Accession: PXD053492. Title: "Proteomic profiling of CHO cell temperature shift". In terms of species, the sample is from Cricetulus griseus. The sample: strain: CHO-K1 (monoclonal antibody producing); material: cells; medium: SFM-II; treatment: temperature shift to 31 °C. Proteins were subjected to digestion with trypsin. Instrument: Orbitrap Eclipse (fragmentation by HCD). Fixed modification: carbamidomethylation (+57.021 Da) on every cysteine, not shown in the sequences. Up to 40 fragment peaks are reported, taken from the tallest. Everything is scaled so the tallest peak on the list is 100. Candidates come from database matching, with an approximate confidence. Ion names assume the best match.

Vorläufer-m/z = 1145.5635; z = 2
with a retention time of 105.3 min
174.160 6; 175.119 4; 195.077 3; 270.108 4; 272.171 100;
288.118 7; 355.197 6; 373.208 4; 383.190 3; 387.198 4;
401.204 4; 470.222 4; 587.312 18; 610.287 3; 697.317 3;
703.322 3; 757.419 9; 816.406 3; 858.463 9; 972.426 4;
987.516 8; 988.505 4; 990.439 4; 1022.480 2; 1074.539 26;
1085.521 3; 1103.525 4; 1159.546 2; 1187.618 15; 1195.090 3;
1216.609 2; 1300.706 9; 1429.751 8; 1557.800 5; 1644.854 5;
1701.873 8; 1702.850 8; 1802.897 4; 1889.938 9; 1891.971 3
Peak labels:
175.119 → y1 +R
272.171 → y2 +P
387.198 → y3 +D
587.312 → y5 +SL
757.419 → y7 +GI
858.463 → y8 +T
987.516 → y9 +E
1074.539 → y10 +S
1187.618 → y11 +L
1300.706 → y12 +L
1429.751 → y13 +E
1557.800 → y14 +Q
1644.854 → y15 +S
1701.873 → y16 +G
1802.897 → y17 +T
1889.938 → y18 +S
288.118 → b3 +ETG
401.204 → b4 +I
990.439 → b10
1103.525 → b11 +L
1216.609 → b12 +L
270.108 → b3-H2O
383.190 → b4-H2O
470.222 → b5-H2O
972.426 → b10-H2O
1085.521 → b11-H2O
373.208 → a4
Best hit: ETGISTGSQELLSETGISLDPR
Conf.: 90%
Calculated mass: 2289.1336 Da
Explained intensity: 85%
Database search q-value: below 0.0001
Precursor neutral mass: 2289.112 Da
Order not fixed by the main ion series: E1-G3, G16-I17, S18-L19